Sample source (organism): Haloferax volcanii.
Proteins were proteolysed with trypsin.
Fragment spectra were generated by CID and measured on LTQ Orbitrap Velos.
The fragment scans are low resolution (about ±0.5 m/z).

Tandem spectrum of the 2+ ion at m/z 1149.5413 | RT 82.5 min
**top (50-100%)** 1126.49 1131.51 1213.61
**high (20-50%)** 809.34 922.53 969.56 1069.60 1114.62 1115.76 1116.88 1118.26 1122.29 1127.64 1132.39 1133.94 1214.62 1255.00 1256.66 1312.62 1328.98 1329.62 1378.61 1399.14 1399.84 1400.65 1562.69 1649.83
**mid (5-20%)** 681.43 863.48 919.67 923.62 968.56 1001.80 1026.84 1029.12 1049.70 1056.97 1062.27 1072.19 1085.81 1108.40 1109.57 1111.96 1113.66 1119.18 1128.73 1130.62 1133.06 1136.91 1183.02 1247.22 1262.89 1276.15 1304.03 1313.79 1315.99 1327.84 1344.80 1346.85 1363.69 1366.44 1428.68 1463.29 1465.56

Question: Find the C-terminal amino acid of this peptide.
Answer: Arginine, R.

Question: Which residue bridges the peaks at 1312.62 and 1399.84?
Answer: Measured gap 87.22 versus residue mass 87.03: a match to serine (S).

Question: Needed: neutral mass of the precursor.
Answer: From (m/z − 1.00728) × 2 we get 2297.068 Da.

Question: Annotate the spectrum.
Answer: y5 at 681.43; y6 at 809.34; y7 at 922.53; y7+i at 923.62; b9-H2O at 968.56; y8 at 1069.60; y9 at 1126.49; y9+i at 1127.64; y10 at 1213.61; y10+i at 1214.62; y11 at 1312.62; y11+i at 1313.79; y12 at 1399.84; y12+i at 1400.65; y13 at 1562.69; y14 at 1649.83

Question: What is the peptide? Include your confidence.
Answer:
1. M[+15.9949]LSATESYSVSGFLQEEFTR - 0.90

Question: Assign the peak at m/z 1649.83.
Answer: Peak at m/z 1649.83, assigned y14: the last 14 residues (SYSVSGFLQEEFTR), charge 1+.